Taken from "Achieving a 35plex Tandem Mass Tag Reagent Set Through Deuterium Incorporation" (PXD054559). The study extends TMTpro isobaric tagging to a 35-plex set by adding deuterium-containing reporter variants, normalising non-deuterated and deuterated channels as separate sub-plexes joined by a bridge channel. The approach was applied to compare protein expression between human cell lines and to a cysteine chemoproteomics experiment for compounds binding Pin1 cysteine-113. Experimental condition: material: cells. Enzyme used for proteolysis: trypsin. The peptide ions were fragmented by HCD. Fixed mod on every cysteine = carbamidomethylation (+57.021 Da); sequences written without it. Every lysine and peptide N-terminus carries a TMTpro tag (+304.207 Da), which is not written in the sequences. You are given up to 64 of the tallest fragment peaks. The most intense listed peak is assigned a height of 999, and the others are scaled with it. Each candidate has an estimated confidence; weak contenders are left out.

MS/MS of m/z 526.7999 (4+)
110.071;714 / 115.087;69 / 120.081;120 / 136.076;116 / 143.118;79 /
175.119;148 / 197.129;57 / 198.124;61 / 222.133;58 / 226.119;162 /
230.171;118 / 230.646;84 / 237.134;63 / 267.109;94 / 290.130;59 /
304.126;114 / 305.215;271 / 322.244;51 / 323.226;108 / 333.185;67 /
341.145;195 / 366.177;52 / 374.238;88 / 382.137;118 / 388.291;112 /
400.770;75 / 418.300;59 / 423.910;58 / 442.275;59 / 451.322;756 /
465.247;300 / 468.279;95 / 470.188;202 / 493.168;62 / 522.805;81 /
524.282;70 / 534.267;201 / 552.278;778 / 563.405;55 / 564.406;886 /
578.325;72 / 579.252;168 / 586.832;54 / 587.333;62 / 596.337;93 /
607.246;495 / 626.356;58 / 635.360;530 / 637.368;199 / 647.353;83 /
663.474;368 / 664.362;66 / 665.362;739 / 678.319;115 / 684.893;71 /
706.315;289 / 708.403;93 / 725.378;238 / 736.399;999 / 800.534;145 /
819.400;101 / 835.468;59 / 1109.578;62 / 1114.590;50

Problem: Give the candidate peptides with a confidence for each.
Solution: CSLAVPQDEHVIK
Match probability: 99%

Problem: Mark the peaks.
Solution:
imm. H: 110.07
int(VP): 197.13
int(PQ-CO): 198.12
int(PQ): 226.12
int(HV): 237.13
int(EH): 267.11
intact tag: 305.22
int(PQD): 341.15
int(EHV): 366.18
int(DEH): 382.14
y4++: 400.77
y8+++: 423.91
y1: 451.32
b1: 465.25
int(PQDE): 470.19
y6++: 522.81
a2: 524.28
b2-H2O: 534.27
b2: 552.28
y2: 564.41
y7-NH3++: 578.33
y7++: 586.83
y7++ isotope: 587.33
int(PQDEH): 607.25
y8-H2O++: 626.36
y8++: 635.36
a3: 637.37
b3-H2O: 647.35
y3: 663.47
b3: 665.36
y9++: 684.89
int(PQDEHV): 706.32
a4: 708.40
b4: 736.40
y4: 800.53
b5: 835.47